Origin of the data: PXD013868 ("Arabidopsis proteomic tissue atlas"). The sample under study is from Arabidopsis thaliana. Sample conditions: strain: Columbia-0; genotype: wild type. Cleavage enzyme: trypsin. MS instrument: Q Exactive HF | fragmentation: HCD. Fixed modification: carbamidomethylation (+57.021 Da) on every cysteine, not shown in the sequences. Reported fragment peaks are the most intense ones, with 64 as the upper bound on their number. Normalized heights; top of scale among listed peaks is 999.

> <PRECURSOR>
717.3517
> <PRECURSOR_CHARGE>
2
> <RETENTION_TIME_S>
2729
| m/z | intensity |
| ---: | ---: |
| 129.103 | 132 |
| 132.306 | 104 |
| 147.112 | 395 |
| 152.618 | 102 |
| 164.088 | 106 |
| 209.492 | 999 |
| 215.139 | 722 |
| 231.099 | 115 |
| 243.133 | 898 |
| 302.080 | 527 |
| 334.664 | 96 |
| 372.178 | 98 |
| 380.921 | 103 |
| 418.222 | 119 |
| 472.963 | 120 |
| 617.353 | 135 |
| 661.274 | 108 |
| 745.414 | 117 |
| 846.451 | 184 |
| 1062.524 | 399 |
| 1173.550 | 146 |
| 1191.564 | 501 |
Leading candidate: LEESETQEEIVK 0.99
Mods: none
Molecular formula: C60H100N14O26
Calculated monoisotopic mass: 1432.6933 Da
Mass error: -3.1 ppm
Share of listed intensity explained: 60%
Backbone bonds with an ion: 6 of 11
Measured neutral mass: 1432.689 Da
Peak labels: 147.11 (y1) | 617.35 (y5) | 745.41 (y6) | 846.45 (y7) | 1062.52 (y9) | 1191.56 (y10) | 243.13 (b2) | 372.18 (b3) | 129.10 (y1-H2O) | 1173.55 (y10-H2O) | 215.14 (a2)